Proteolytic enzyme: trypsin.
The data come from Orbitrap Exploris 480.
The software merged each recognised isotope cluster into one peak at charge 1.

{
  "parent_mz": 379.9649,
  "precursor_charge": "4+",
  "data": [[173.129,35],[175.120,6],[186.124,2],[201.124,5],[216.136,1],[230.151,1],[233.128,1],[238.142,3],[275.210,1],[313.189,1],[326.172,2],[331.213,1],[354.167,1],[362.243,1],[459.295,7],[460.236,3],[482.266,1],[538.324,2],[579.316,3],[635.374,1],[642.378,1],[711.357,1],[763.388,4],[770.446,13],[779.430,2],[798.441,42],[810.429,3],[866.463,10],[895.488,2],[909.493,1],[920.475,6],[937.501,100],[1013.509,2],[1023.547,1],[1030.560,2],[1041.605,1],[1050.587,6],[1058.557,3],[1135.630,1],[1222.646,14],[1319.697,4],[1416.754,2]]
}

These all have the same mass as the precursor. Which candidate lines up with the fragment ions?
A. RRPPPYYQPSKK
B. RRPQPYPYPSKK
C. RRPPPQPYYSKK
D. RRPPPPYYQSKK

Answer B: RRPQPYPYPSKK. b and y ions that find a matching peak: 5 for A, 9 for B, 2 for C and 2 for D.

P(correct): 99%
Ions assigned: b6 798.441, a6 770.446, y4 459.295, b8 1058.557, a8 1030.560, b4 538.324, b7 895.488, y3 362.243, y4 2+ 230.151, int PSK 313.189, b5 635.374, y2 275.210